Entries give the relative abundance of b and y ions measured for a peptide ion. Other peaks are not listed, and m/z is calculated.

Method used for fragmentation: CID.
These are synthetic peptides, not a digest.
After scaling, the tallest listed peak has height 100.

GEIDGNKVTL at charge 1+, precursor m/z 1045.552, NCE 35
• 415.182,2 b(4)
• 460.313,4 y(4)
• 574.356,2 y(5)
• 586.247,5 b(6)
• 631.377,14 y(6)
• 714.342,14 b(7)
• 746.404,7 y(7)
• 813.410,100 b(8)
• 859.488,12 y(8)
• 914.458,25 b(9)

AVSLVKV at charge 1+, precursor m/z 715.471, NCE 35
• 246.181,24 y(2)
• 258.145,7 b(3)
• 345.250,19 y(3)
• 371.229,89 b(4)
• 458.334,6 y(4)
• 470.297,100 b(5)
• 545.366,24 y(5)
• 598.392,30 b(6)
• 644.434,2 y(6)

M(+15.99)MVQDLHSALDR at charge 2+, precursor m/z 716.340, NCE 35
• 279.083,6 b(2)
• 290.146,3 y(2)
• 378.152,4 b(3)
• 403.230,2 y(3)
• 463.738,1 y(8)(2+)
• 474.267,6 y(4)
• 479.710,1 b(8)(2+)
• 506.210,7 b(4)
• 515.228,2 b(9)(2+)
• 527.767,2 y(9)(2+)
• 561.299,19 y(5)
• 571.770,1 b(10)(2+)
• 577.302,15 y(10)(2+)
• 621.237,5 b(5)
• 629.284,4 b(11)(2+)
• 642.822,7 y(11)(2+)
• 698.358,100 y(6)
• 734.321,3 b(6)
• 811.442,12 y(7)
• 871.380,9 b(7)
• 926.469,17 y(8)
• 958.412,3 b(8)
• 1029.449,3 b(9)
• 1054.528,10 y(9)
• 1142.533,3 b(10)
• 1153.596,13 y(10)
• 1257.560,8 b(11)
• 1284.636,4 y(11)

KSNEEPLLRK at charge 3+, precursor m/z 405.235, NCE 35
• 147.113,2 y(1)
• 208.653,1 y(3)(2+)
• 294.635,2 b(5)(2+)
• 303.214,3 y(2)
• 313.721,100 y(5)(2+)
• 343.161,2 b(6)(2+)
• 378.242,7 y(6)(2+)
• 399.703,87 b(7)(2+)
• 416.298,22 y(3)
• 442.764,3 y(7)(2+)
• 459.220,9 b(4)
• 499.785,7 y(8)(2+)
• 529.382,9 y(4)
• 534.296,8 b(9)(2+)
• 543.301,74 y(9)(2+)
• 588.262,17 b(5)
• 626.435,22 y(5)
• 685.315,2 b(6)

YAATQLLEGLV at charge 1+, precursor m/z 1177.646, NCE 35
• 643.403,2 y(6)
• 648.335,3 b(6)
• 761.419,6 b(7)
• 872.509,11 y(8)
• 890.462,21 b(8)
• 943.546,3 y(9)
• 947.483,22 b(9)
• 1014.583,2 y(10)
• 1060.567,100 b(10)

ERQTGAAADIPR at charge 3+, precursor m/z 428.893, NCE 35
• 143.579,2 b(2)(2+)
• 175.119,2 y(1)
• 250.645,2 y(4)(2+)
• 258.132,2 b(4)(2+)
• 272.172,23 y(2)
• 286.151,23 b(2)
• 286.643,8 b(5)(2+)
• 321.682,28 y(6)(2+)
• 322.162,21 b(6)(2+)
• 357.680,44 b(7)(2+)
• 385.256,34 y(3)
• 393.199,48 b(8)(2+)
• 414.210,3 b(3)
• 450.712,15 b(9)(2+)
• 500.283,100 y(4)
• 507.254,18 b(10)(2+)
• 515.257,2 b(4)
• 555.781,1 b(11)(2+)
• 571.320,53 y(5)
• 572.279,19 b(5)
• 642.357,13 y(6)
• 643.316,25 b(6)
• 713.394,1 y(7)
• 714.353,14 b(7)
• 900.417,1 b(9)

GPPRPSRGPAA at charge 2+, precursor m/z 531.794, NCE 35
• 155.081,4 b(2)
• 252.134,6 b(3)
• 258.145,6 y(3)
• 315.166,7 y(4)
• 374.714,46 b(7)(2+)
• 403.225,15 b(8)(2+)
• 406.230,4 y(8)(2+)
• 408.235,30 b(4)
• 451.751,19 b(9)(2+)
• 454.757,28 y(9)(2+)
• 471.267,6 y(5)
• 487.270,37 b(10)(2+)
• 503.283,30 y(10)(2+)
• 505.288,30 b(5)
• 558.299,9 y(6)
• 592.320,7 b(6)
• 655.352,100 y(7)
• 748.421,13 b(7)
• 811.453,6 y(8)
• 908.506,4 y(9)

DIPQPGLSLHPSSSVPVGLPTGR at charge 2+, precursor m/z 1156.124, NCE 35
• 430.241,5 y(4)
• 600.346,3 y(6)
• 695.875,1 y(14)(2+)
• 796.468,25 y(8)
• 808.420,1 b(8)
• 852.476,1 y(17)(2+)
• 880.986,1 y(18)(2+)
• 895.536,2 y(9)
• 921.504,3 b(9)
• 929.513,54 y(19)(2+)
• 982.568,4 y(10)
• 1040.557,2 b(21)(2+)
• 1042.068,100 y(21)(2+)
• 1058.563,22 b(10)
• 1069.600,3 y(11)
• 1098.610,43 y(22)(2+)
• 1242.648,1 b(12)
• 1253.685,54 y(13)
• 1390.744,17 y(14)
• 1416.712,1 b(14)
• 1503.828,5 y(15)
• 1515.780,10 b(15)
• 1590.860,8 y(16)
• 1711.901,2 b(17)
• 1760.965,1 y(18)
• 1858.018,6 y(19)
• 1882.007,6 b(19)